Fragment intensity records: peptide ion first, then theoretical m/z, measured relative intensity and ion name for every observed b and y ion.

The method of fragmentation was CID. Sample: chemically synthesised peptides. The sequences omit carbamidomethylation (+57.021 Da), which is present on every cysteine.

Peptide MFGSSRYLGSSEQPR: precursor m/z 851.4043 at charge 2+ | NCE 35
    272.17 = 14.0% = y2
    279.12 = 4.0% = b2
    336.14 = 4.0% = b3
    400.23 = 45.0% = y3
    423.17 = 3.0% = b4
    471.73 = 2.0% = b8++
    500.24 = 1.0% = b9++
    510.20 = 2.0% = b5
    518.76 = 5.0% = y9++
    529.27 = 6.0% = y4
    587.27 = 1.0% = b11++
    596.81 = 7.0% = y10++
    616.30 = 18.0% = y5
    640.32 = 11.0% = y11++
    651.79 = 3.0% = b12++
    666.30 = 32.0% = b6
    683.84 = 4.0% = y12++
    703.34 = 18.0% = y6
    712.35 = 13.0% = y13++
    715.82 = 3.0% = b13++
    760.36 = 92.0% = y7
    764.35 = 2.0% = b14++
    785.88 = 11.0% = y14++
    829.37 = 24.0% = b7
    873.44 = 52.0% = y8
    942.45 = 21.0% = b8
    999.47 = 14.0% = b9
    1036.51 = 85.0% = y9
    1086.50 = 12.0% = b10
    1173.54 = 10.0% = b11
    1192.61 = 1.0% = y10
    1302.58 = 100.0% = b12
    1430.64 = 70.0% = b13
    1527.69 = 8.0% = b14

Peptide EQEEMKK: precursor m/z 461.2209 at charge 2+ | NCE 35
    147.11 = 46.7% = y1
    258.11 = 33.3% = b2
    275.21 = 33.3% = y2
    332.67 = 13.3% = y5++
    387.15 = 40.0% = b3
    388.17 = 93.3% = b6++
    396.70 = 100.0% = y6++
    406.25 = 73.3% = y3
    516.19 = 33.3% = b4
    535.29 = 73.3% = y4
    647.23 = 33.3% = b5
    664.33 = 100.0% = y5
    775.33 = 60.0% = b6
    792.39 = 13.3% = y6

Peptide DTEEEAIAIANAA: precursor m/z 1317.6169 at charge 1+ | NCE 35
    530.29 = 1.0% = y6
    675.25 = 2.0% = b6
    788.33 = 7.0% = b7
    859.37 = 23.0% = b8
    972.45 = 33.0% = b9
    1043.49 = 22.0% = b10
    1157.53 = 8.0% = b11
    1228.57 = 100.0% = b12

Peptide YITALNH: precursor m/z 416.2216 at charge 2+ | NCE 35
    270.12 = 2.0% = y2
    277.15 = 41.0% = b2
    278.15 = 6.0% = y5++
    378.20 = 5.0% = b3
    383.20 = 5.0% = y3
    449.24 = 2.0% = b4
    454.24 = 7.0% = y4
    555.29 = 100.0% = y5
    668.37 = 1.0% = y6